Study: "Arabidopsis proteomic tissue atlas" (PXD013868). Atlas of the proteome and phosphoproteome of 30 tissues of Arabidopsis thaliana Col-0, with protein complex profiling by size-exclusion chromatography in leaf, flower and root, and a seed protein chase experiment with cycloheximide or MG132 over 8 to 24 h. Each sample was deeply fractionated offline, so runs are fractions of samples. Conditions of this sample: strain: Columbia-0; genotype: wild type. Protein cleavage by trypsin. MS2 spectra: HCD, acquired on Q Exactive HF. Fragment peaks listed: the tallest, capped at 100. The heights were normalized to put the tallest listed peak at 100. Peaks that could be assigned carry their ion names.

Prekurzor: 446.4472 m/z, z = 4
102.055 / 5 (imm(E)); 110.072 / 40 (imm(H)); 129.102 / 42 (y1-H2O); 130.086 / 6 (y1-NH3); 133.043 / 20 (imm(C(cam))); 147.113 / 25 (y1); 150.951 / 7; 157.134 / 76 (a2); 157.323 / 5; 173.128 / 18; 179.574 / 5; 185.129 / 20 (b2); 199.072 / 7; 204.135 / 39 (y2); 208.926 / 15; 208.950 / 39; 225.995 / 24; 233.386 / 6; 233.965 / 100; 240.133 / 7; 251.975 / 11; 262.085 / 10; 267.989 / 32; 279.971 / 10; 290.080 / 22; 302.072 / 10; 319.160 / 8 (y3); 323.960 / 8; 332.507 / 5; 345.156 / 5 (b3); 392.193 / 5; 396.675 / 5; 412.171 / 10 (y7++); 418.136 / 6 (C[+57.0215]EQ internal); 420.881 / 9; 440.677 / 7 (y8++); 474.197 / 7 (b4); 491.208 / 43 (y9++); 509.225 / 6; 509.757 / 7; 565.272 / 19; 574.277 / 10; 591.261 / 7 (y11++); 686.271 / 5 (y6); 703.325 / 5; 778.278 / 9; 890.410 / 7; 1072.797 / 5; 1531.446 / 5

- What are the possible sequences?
  AIC[+57.0215]EQTVTGHDHDDGK
ID confidence: 99%

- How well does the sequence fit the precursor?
  The expected m/z is 446.4482, making the error -2.3 ppm.

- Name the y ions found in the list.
  y1, y2, y3, y6, y7, y8, y9 and y11.

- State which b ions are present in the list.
  b2, b3 and b4.